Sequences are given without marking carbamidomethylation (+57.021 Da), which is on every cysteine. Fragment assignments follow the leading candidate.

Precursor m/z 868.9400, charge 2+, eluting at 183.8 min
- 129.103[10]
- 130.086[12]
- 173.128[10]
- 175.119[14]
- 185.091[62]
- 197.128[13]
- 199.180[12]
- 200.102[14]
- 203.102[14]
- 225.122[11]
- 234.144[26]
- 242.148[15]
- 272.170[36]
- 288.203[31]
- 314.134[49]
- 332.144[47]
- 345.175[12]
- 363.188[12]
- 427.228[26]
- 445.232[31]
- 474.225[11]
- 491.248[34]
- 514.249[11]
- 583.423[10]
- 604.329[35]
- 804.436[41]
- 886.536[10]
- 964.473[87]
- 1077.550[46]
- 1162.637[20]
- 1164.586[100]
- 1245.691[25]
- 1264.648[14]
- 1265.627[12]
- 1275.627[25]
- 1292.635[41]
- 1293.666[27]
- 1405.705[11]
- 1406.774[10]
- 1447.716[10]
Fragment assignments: {"1164.59": "y10", "964.47": "y8", "185.09": "b2-H2O", "314.13": "b3-H2O", "332.14": "b3", "1077.55": "y9", "804.44": "y7", "1292.64": "y11", "604.33": "y5", "491.25": "y4", "445.23": "b4", "234.14": "y2", "1275.63": "y11-NH3", "242.15": "LQ internal", "203.10": "b2", "130.09": "y1-NH3", "345.18": "y3-H2O", "363.19": "y3", "474.23": "y4-NH3", "129.10": "y1-H2O"}
Interpretation: TTELQSLCSLLQESK (almost certain)
Modifications: only the fixed ones
Calculated mass: 1735.8662 Da
Precursor mass error: -0.4 ppm
Intensity explained: 69%
Backbone bonds with an ion: 11 of 14
Protein match: Sperm-associated antigen 5 (SPAG5, Q96R06)
Protein positions: 977-991
Precursor neutral mass: 1735.865 Da

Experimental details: The material is from Homo sapiens. Recorded for this sample: strain: K562; treatment: none (nuclear proteome); extract: nuclear extract, FASP digest; method: label-free, SAX fractionation; fraction: SAX pH 6. Fragmentation | HCD.